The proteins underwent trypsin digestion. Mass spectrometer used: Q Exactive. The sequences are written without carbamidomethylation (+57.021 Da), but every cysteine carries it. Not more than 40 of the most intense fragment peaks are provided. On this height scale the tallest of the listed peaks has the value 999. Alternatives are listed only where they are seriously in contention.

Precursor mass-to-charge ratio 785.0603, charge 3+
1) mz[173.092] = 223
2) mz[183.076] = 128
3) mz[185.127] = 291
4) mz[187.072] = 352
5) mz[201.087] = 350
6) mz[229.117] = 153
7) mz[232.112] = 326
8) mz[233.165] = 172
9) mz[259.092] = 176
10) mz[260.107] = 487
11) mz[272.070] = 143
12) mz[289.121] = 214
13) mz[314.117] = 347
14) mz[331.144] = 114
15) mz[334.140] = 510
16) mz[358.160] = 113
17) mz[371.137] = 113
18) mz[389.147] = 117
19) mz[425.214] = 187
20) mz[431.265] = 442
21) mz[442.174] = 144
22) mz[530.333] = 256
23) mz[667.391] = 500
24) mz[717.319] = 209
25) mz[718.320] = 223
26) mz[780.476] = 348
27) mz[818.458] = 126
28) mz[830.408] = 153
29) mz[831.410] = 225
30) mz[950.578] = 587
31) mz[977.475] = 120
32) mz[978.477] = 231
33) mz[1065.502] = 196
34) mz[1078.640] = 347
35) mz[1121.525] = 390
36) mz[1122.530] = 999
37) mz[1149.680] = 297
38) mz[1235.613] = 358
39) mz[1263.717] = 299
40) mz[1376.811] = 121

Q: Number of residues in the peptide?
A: 20 residues in total.

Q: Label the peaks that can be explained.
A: 185.127 = y(1) +R[Label:13C(6)15N(4)]; 431.265 = y(3) +FV; 530.333 = y(4) +V; 667.391 = y(5) +H; 780.476 = y(6) +L; 950.578 = y(8) +GL; 1078.640 = y(9) +Q; 1149.680 = y(10) +A; 1263.717 = y(11) +N; 1376.811 = y(12) +L; 201.087 = b(2) +EA; 183.076 = b(2)-H2O; 314.117 = b(3)-H2O; 442.174 = b(4)-H2O; 173.092 = a(2); 229.117 = VE internal; 232.112 = MQ-CO internal; 259.092 = EE internal; 260.107 = MQ internal; 331.144 = AMQ internal; 358.160 = VEE internal; 371.137 = CVE-H2O internal; 389.147 = CVE internal

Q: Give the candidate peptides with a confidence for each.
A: EAMQCVEELNAQGLLHVFVR[Label:13C(6)15N(4)] (99%)

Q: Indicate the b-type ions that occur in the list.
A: b2.

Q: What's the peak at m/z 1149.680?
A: mz=1149.680; ion=y(10); description=the last 10 residues (AQGLLHVFVR), charge 1+

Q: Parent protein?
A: Eukaryotic translation initiation factor 4 gamma 3 (EIF4G3, O43432), residues 1241 to 1260.